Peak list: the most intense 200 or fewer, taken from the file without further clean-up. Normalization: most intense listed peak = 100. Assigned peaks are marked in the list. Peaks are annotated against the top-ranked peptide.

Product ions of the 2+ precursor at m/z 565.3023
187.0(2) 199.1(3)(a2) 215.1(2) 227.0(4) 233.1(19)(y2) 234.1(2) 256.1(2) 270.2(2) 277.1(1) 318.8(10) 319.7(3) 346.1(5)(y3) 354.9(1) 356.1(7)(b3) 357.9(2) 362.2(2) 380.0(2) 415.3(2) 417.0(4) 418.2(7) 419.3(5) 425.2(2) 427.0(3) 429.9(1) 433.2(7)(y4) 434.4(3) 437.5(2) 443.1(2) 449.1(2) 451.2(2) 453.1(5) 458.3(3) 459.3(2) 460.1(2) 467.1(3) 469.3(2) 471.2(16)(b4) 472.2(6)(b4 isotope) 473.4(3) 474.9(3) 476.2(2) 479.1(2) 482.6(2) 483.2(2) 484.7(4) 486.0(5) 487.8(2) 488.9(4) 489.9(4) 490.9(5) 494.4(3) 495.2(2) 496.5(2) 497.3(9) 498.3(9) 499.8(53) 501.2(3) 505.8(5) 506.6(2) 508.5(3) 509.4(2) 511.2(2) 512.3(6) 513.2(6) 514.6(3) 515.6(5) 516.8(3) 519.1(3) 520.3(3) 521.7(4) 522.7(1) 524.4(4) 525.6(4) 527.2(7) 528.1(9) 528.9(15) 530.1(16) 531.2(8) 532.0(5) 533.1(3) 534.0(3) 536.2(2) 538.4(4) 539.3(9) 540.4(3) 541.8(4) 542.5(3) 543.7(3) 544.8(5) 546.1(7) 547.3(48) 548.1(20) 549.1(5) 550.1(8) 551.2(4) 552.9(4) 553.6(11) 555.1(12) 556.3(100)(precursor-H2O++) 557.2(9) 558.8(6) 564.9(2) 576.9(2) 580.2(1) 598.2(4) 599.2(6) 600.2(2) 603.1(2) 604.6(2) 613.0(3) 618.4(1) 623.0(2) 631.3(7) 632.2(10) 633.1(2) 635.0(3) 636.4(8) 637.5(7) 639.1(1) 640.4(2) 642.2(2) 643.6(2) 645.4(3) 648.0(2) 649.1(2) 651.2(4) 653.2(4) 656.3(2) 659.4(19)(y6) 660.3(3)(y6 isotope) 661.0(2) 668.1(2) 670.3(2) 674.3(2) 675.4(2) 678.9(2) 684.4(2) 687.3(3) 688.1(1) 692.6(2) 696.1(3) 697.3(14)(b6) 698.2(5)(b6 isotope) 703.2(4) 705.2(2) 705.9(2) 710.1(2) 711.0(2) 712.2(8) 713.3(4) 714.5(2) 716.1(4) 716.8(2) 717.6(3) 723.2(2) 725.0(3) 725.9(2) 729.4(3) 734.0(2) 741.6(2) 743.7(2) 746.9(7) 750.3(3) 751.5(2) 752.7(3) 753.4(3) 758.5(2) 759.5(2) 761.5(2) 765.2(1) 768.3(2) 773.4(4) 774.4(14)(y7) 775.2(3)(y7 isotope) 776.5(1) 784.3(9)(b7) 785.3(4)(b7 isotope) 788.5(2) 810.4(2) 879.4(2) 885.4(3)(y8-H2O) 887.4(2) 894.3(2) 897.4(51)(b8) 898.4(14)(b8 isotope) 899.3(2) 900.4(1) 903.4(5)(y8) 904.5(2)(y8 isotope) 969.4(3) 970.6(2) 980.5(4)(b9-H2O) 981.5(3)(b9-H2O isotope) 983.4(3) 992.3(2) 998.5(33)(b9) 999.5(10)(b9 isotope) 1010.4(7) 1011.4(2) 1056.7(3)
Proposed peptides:
#1 IIEDPESLTL, 99%
Modified residues: none
Formula: C50H84N10O19
Monoisotopic mass: 1128.5914 Da
Precursor error: -1.2 ppm
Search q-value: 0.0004

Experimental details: Peptides were generated by digestion with trypsin. The spectra were recorded with CID fragmentation. MS2 resolution: low (0.5 m/z tolerance).